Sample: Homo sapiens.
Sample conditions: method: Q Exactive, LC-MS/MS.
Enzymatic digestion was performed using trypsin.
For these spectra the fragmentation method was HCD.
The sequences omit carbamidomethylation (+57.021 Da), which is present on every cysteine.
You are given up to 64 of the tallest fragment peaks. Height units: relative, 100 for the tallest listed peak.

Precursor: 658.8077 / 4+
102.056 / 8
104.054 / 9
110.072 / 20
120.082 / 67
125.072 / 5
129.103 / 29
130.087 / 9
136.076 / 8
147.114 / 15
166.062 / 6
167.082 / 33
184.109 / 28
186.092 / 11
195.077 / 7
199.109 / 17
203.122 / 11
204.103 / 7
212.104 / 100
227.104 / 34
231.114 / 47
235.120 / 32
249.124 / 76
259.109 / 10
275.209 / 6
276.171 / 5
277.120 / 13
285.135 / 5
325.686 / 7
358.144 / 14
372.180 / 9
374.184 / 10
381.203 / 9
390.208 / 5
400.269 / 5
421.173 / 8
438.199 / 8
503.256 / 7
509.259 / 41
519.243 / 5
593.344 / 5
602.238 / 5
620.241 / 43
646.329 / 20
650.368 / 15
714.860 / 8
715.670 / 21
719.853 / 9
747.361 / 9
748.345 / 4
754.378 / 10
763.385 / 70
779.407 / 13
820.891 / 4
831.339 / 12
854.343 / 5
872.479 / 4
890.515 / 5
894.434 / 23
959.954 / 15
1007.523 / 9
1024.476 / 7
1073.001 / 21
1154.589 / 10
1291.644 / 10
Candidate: EFPNPEMFDPHHFLDEGGNFKK (prob. 0.99)
Precursor error: +6.2 ppm; Matched intensity: 81%; Protein's organism: Homo sapiens; Observed mass: 2631.202 Da; Residues the ladder does not order: E1-F2, P3-N4, M7-F8, G18-F20
Fragment matches: 102.056: a1 | 104.054: Imm-M | 110.072: Imm-H | 120.082: Imm-F | 129.103: y1-H2O | 130.087: y1-NH3 | 147.114: y1 | 184.109: internal PN-CO | 199.109: internal PE-CO | 212.104: internal PN | 227.104: internal PE | 235.120: internal PH | 249.124: a2 | 259.109: b2-H2O | 275.209: y2 | 276.171: internal FK | 277.120: b2 | 285.135: internal HF | 325.686: y6(2+) | 358.144: internal PEM | 372.180: internal PHH | 381.203: y7-H2O(2+) | 390.208: y7(2+) | 438.199: internal PNPE | 509.259: y13(3+) | 593.344: y5 | 620.241: internal PEMFD | 646.329: y11(2+) | 650.368: y6 | 714.860: y12(2+) | 715.670: y18(3+) | 747.361: internal PHHFLD | 754.378: y13-H2O(2+) | 763.385: y13(2+) | 779.407: y7 | 820.891: y14(2+) | 894.434: y8 | 959.954: y16(2+) | 1007.523: y9 | 1024.476: y17(2+) | 1073.001: y18(2+) | 1154.589: y10 | 1291.644: y11